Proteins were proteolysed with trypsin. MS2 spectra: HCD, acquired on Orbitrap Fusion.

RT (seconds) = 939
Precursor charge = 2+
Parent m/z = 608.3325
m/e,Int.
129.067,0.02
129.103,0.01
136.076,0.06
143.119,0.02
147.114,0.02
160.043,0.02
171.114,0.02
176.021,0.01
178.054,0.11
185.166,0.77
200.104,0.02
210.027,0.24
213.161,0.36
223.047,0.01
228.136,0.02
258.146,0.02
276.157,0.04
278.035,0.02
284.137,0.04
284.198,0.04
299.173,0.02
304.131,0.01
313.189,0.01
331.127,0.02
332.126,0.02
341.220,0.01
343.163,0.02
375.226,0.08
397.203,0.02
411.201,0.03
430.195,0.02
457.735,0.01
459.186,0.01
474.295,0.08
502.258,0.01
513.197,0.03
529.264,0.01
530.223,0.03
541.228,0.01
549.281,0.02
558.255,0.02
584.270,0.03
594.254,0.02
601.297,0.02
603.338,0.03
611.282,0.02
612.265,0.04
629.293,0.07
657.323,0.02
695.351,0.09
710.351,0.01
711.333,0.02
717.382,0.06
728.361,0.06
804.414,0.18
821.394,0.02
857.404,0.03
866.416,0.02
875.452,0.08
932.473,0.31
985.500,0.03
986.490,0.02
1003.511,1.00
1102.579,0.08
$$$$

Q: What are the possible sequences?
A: IVAGASNEVVEK
Posterior probability: 99%

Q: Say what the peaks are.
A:
129.067,int. AG
129.103,y1-H2O
143.119,int. VA-CO
147.114,y1
171.114,int. VA
185.166,a2
200.104,int. AGA
213.161,b2
228.136,int. VAG
258.146,y2-H2O
276.157,y2
284.198,b3
299.173,int. VAGA
331.127,int. SNE
341.220,b4
343.163,int. NEV
375.226,y3
430.195,int. SNEV
457.735,y9-H2O^2
474.295,y4
502.258,y10^2
603.338,y5
717.382,y6
804.414,y7
875.452,y8
932.473,y9
985.500,y10-H2O
986.490,y10-NH3
1003.511,y10
1102.579,y11

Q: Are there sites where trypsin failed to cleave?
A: There are none.